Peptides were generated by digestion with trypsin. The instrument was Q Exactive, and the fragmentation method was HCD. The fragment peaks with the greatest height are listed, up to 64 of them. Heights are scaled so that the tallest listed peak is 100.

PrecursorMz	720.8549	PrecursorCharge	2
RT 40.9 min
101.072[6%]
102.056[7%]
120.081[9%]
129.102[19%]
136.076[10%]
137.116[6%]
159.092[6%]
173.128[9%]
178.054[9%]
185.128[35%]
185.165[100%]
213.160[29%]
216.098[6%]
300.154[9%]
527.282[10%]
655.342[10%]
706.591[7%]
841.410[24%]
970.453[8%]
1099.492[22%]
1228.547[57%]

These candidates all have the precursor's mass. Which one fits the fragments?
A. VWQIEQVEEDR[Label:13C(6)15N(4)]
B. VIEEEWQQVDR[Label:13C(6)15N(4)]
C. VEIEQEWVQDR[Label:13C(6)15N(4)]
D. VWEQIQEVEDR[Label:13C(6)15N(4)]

Best fit: B
Matched ions (b and y): 2 for A, 9 for B, 5 for C and 2 for D.

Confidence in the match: 99%
Peak identities: 185.128 y(1); 300.154 y(2); 527.282 y(4); 655.342 y(5); 841.410 y(6); 970.453 y(7); 1099.492 y(8); 1228.547 y(9); 213.160 b(2); 185.165 a(2); 101.072 immonium Q; 102.056 immonium E; 159.092 immonium W